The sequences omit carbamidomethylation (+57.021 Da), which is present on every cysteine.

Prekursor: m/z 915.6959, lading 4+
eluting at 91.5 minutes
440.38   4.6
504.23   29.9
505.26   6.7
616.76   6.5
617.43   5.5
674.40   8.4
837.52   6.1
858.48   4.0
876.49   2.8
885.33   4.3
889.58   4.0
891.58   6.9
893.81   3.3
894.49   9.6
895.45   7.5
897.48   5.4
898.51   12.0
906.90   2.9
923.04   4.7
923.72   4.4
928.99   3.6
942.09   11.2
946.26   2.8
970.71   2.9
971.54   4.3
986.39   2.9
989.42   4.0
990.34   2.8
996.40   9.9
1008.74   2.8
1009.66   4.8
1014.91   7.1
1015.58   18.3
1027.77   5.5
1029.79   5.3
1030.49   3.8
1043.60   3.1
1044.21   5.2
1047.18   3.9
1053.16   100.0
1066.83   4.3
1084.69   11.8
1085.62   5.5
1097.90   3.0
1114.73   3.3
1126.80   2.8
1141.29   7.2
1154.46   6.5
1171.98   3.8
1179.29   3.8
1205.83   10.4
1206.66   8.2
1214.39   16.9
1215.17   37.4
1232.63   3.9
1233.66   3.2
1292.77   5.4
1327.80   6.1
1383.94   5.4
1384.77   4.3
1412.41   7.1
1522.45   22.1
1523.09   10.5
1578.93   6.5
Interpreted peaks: y4 (504.23), y5 +I (617.43), y6 +G (674.40), y7 +Y (837.52), y8 +G (894.49), y11 +PQL (1232.63), b22(2+) (1179.29), b23(2+) +A (1214.39), b27(2+) (1412.41), b29(2+) +YG (1522.45), b30(2+) +I (1578.93), b30(3+) (1053.16), y8-18 (876.49), b23-18(2+) (1205.83), y4 isotope (505.26), y11 isotope (1233.66)
Leading candidate: SISADVCAAIN(deam)PLFSSVHDEQNAPQLGYGIPIM(ox)K [20%]; SISADVCAAINPLFSSVHDEQN(deam)APQLGYGIPIM(ox)K [20%]; SISADVCAAINPLFSSVHDEQ(deam)NAPQLGYGIPIM(ox)K [15%]
The site of the modification is ambiguous.
Neutral mass: 3658.754 Da

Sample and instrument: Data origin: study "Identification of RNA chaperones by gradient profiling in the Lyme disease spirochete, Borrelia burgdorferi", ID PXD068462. Sampled organism(s): Borreliella burgdorferi. The peptides come from proteins digested with trypsin. Fragmentation: CID; instrument: LTQ Orbitrap Velos. Fragment tolerance: 0.5 m/z.